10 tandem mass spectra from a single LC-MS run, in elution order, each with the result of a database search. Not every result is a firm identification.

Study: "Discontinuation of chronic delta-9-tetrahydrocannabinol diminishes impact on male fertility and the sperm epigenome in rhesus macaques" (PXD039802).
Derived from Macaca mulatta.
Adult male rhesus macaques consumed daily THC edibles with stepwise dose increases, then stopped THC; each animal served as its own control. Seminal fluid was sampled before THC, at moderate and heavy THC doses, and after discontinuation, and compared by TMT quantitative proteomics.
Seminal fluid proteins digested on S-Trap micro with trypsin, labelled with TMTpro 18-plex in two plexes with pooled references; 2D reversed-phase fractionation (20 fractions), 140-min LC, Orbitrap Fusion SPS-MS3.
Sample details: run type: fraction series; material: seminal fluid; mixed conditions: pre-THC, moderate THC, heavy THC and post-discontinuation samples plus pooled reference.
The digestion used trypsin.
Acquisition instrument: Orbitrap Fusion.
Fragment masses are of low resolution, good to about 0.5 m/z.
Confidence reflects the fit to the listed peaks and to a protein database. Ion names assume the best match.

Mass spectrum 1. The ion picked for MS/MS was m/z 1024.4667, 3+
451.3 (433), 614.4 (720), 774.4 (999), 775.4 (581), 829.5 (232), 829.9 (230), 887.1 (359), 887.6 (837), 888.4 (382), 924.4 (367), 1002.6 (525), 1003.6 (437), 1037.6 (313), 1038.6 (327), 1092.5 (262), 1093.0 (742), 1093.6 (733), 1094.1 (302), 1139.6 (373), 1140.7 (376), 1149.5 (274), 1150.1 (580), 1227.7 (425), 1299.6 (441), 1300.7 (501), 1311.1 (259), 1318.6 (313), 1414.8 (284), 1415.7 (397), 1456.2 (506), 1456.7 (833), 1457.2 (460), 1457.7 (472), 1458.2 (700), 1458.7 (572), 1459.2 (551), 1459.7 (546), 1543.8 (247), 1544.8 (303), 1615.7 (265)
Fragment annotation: none
Match: unassigned

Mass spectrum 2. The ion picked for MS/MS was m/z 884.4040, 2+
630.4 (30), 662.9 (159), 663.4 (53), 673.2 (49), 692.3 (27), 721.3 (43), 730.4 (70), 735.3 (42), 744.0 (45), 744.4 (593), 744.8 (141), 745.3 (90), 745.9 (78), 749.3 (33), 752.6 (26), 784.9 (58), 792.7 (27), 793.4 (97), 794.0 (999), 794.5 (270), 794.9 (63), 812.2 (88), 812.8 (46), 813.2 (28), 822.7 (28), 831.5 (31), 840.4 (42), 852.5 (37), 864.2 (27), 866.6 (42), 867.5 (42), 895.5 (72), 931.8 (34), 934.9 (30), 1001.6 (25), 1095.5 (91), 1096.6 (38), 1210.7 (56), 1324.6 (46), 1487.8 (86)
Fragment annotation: 673.2 y6, 895.5 b6, 1095.5 b8 +SL, 1210.7 b9 +D, 1324.6 b11 +GG, 1487.8 b12 +Y, 730.4 b5-18, 1096.6 b8 isotope
Match: (tmtpro)-GEADAM(ox)SLDGGYVY
ID confidence: high, 90%

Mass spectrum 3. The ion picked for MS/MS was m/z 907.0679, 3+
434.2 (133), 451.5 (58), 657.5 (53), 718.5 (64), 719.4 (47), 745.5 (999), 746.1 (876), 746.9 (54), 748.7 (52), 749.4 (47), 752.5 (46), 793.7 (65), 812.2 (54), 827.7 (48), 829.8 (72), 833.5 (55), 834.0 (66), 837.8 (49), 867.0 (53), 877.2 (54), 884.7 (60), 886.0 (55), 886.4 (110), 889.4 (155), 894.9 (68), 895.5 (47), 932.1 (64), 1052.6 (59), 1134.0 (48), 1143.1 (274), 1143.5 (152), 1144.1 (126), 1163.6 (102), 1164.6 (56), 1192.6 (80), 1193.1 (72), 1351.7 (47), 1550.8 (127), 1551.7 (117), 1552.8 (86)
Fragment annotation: 434.2 y3 +VC(cam)R, 718.5 y6 +ANV, 833.5 y7 +D, 1163.6 y10 +DTN, 834.0 y14(2+), 1052.6 b7, 886.4 b13(2+), 1143.1 b18(2+), 1192.6 b19(2+) +V, 1351.7 b10-18, 1134.0 b18-18(2+), 1164.6 y10 isotope
Match: (tmtpro)-GSWGTVC(cam)DDSWDTNDANVVC(cam)R selected as M+1
ID confidence: high, 90%

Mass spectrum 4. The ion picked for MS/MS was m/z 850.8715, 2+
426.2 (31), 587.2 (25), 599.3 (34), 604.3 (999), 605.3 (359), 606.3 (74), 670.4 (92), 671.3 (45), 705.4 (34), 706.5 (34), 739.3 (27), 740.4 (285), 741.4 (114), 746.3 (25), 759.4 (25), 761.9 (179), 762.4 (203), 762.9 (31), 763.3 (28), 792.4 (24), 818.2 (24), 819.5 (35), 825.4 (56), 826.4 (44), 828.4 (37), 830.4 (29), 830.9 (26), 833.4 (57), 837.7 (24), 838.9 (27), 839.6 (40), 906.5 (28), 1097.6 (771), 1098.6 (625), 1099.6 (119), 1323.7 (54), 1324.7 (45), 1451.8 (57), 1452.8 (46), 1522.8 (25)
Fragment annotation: 604.3 y5, 740.4 b3 +(tmtpro)-C(cam)C(cam)D, 1097.6 b6 +LPF, 1323.7 b8 +PE, 1451.8 b9 +Q, 1522.8 b10 +A, 587.2 y5-17, 830.4 y7-18, 825.4 a4, 605.3 y5 isotope, 741.4 b3 isotope, 1098.6 b6 isotope, 1324.7 b8 isotope, 1452.8 b9 isotope
Match: (tmtpro)-C(cam)C(cam)DLPFPEQAC(cam)
ID confidence: very high, 99%

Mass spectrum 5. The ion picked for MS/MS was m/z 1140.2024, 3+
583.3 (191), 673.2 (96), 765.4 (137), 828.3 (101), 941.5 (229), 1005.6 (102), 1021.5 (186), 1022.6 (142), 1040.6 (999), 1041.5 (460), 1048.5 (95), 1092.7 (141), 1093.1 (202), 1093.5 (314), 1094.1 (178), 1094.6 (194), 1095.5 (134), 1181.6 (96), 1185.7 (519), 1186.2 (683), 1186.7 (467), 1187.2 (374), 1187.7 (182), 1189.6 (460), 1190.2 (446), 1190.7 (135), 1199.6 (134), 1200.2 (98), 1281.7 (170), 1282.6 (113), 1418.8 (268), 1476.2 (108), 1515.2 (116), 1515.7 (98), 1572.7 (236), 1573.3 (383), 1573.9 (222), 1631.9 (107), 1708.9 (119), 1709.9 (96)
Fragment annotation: 765.4 y6, 1021.5 y8 +QQ, 1281.7 y10 +FI, 1189.6 y20(2+), 583.3 b2 +(tmtpro)-YD, 828.3 b5 +GST, 941.5 b6 +I, 1040.6 b7 +V, 1708.9 b14, 1515.2 b24(2+), 1572.7 b25(2+) +D, 1022.6 y8 isotope, 1041.5 b7 isotope, 1282.6 y10 isotope, 1709.9 b14 isotope
Match: (tmtpro)-YDGSTIVPGEQGAEYQHFIQQC(cam)TDDVR selected as M+1
ID confidence: low, 45%
Also possible: (tmtpro)-YDGSTIVPGEQGAEYQ(deam)HFIQQC(cam)TDDVR, very low, 25%; (tmtpro)-YDGSTIVPGEQ(deam)GAEYQHFIQQC(cam)TDDVR, very low, 15%; another sequence or form, very low, 15%

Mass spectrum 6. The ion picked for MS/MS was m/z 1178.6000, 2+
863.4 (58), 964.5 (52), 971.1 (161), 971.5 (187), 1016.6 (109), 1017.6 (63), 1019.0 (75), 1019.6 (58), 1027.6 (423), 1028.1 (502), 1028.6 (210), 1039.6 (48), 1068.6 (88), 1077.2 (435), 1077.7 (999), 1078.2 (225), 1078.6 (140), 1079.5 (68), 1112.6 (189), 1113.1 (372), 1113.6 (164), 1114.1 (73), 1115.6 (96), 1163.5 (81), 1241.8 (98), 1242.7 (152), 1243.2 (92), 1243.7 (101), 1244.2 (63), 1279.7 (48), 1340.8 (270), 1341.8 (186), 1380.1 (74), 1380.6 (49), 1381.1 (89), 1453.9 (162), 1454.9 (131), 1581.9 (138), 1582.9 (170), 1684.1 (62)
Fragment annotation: 1016.6 y9, 1115.6 y10 +V, 863.4 b6, 964.5 b7 +T, 1078.6 b8 +N, 1241.8 b9 +Y, 1340.8 b10 +V, 1453.9 b11 +L, 1581.9 b12 +Q, 1017.6 y9 isotope, 1079.5 b8 isotope, 1341.8 b10 isotope, 1454.9 b11 isotope
Match: (tmtpro)-TQGGSQTNYVLQTEELVAN
ID confidence: high, 90%

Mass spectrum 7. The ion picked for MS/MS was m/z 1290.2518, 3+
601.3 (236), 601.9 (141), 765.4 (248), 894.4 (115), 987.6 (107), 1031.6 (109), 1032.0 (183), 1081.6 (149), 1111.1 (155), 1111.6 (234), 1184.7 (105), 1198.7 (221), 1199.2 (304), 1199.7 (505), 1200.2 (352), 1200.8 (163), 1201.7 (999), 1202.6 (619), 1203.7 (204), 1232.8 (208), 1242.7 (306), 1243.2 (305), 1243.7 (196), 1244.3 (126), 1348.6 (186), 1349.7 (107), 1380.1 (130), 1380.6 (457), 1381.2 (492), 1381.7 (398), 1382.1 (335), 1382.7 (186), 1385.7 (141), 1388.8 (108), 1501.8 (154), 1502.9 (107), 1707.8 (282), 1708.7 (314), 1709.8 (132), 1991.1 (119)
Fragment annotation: 765.4 y7, 894.4 y8 +E, 1201.7 y11 +PPL, 601.3 y11(2+), 1348.6 y12 +M(ox), 1707.8 y15 +TEE, 1232.8 b9, 1501.8 b12 +PTA, 1991.1 b17, 1031.6 b18(2+) +A, 1202.6 y11 isotope, 1349.7 y12 isotope, 1502.9 b12 isotope, 1708.7 y15 isotope
Match: (tmtpro)-LGLGIDEDDPTADDTSAAVTEEM(ox)PPLEGDDDTSR selected as M+1
ID confidence: low, 40%
Also possible: another sequence or form, low, 60%

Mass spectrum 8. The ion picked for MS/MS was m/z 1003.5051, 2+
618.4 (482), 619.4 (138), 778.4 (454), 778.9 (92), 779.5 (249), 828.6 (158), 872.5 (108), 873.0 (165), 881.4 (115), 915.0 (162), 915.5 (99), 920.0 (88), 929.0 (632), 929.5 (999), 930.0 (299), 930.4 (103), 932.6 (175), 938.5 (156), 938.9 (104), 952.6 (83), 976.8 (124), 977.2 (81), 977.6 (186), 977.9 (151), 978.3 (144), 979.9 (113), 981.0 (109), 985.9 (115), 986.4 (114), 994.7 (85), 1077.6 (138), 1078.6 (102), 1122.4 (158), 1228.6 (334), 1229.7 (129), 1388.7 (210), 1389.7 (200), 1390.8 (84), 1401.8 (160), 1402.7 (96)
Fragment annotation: 929.5 y9, 1228.6 y12 +PDS, 1388.7 y13 +C(cam), 618.4 b3 +(tmtpro)-EAI, 778.4 b4 +C(cam), 1077.6 b7 +PDS, 1401.8 b10 +PNL, 994.7 parent-18(2+), 619.4 b3 isotope, 1078.6 b7 isotope, 1229.7 y12 isotope, 1389.7 y13 isotope, 1402.7 b10 isotope
Match: (tmtpro)-EAIC(cam)PDSPNLSDGTIL
ID confidence: moderate, 80%
Also possible: another sequence or form, very low, 20%

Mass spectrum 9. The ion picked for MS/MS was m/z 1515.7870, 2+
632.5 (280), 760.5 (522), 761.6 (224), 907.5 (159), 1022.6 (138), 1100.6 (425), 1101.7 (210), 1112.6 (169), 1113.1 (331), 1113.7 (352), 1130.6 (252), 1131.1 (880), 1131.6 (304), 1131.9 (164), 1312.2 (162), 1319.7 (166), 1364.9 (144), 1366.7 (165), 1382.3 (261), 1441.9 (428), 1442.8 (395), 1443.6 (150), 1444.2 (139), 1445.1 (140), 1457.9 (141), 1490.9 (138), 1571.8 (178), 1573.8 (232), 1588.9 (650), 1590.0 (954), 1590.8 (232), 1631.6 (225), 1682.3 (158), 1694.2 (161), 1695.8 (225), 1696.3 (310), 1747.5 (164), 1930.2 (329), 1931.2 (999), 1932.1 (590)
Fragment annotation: 907.5 y6, 1022.6 y7 +D, 1588.9 y12, 1930.2 y15 +PED, 632.5 b3 +(tmtpro)-EVV, 760.5 b4 +Q, 1100.6 b7 +PGW, 1441.9 b10 +PED, 1571.8 y12-17, 1101.7 b7 isotope, 1442.8 b10 isotope
Match: (tmtpro)-EVVQPGWPEDPILNEDEVGGNK(tmtpro) selected as M+1
ID confidence: high, 85%
Also possible: another sequence or form, very low, 15%

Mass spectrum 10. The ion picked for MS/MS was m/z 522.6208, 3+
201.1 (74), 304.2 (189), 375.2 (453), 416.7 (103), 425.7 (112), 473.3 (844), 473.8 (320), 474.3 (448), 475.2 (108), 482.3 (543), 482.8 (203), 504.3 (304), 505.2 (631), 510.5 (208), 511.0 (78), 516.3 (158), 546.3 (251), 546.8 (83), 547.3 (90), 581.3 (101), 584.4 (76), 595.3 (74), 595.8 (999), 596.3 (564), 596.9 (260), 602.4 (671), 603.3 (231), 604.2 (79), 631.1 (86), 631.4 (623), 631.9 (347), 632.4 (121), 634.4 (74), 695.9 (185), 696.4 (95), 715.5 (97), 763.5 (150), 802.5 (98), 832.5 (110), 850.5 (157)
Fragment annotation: 304.2 y2 +ER, 375.2 y3 +A, 474.3 y4 +V, 602.4 y5 +Q, 715.5 y6 +L, 802.5 y7 +S, 634.4 b3 +(tmtpro)-ELS, 763.5 b4 +E, 850.5 b5 +S, 425.7 b5(2+), 482.3 b6(2+) +L, 546.3 b7(2+) +Q, 595.8 b8(2+) +V, 631.4 b9(2+) +A, 695.9 b10(2+) +E, 584.4 y5-18, 832.5 b5-18, 416.7 b5-18(2+), 473.3 b6-18(2+), 516.3 parent-18(3+), 475.2 y4 isotope, 603.3 y5 isotope
Match: (tmtpro)-ELSESLQVAER selected as M+1
ID confidence: very high, 99%